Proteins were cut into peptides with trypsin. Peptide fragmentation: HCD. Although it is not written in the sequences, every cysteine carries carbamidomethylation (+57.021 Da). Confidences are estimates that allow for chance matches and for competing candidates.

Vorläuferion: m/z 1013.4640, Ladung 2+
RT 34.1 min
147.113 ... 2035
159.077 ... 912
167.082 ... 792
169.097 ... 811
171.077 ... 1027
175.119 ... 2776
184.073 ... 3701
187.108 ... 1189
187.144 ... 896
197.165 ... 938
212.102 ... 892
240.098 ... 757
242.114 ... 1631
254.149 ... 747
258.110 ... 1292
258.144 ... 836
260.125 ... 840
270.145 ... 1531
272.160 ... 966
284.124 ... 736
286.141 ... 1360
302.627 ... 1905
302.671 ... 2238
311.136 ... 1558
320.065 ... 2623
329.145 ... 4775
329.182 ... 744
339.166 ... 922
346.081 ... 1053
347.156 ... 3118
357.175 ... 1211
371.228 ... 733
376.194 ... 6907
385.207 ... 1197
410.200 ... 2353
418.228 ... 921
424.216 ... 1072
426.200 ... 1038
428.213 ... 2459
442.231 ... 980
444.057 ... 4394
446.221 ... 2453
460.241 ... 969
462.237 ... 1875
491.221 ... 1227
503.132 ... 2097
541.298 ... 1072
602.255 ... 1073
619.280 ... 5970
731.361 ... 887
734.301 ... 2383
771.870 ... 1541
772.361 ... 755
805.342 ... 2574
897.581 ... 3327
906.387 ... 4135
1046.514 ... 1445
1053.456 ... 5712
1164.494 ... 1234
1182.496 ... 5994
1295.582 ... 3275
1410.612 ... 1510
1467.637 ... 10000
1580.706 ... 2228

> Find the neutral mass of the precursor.
The neutral mass is 2024.913 Da, from (m/z − 1.00728) × 2.

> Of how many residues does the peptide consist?
It contains 20 residues.

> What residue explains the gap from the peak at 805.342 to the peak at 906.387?
Between the peaks lies a gap of 101.045, matching threonine (T), for which the residue mass is 101.048.

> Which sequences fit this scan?
VSTSAIGDIEFTADQDGSGR, fairly confident, 90%

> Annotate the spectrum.
159.08  int SA
169.10  b2-H2O
175.12  y1
187.11  b2
242.11  int TSA-H2O
254.15  int SAI-H2O
260.13  int TSA
270.15  b3-H2O
272.16  int SAI
286.14  int IGD
329.18  int SAIG
347.16  int STSA
357.18  b4-H2O
376.19  y4
418.23  a5
428.21  b5-H2O
446.22  b5
491.22  y5
541.30  b6-H2O
602.26  y6-NH3
619.28  y6
731.36  b8
734.30  y7
805.34  y8
906.39  y9
1053.46  y10
1164.49  y11-H2O
1182.50  y11
1295.58  y12
1410.61  y13
1467.64  y14
1580.71  y15

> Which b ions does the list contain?
b2, b5 and b8.

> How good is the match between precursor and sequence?
That is an error of -7.5 ppm, since the calculated m/z is 1013.4716.

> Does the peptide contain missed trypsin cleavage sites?
The peptide contains none.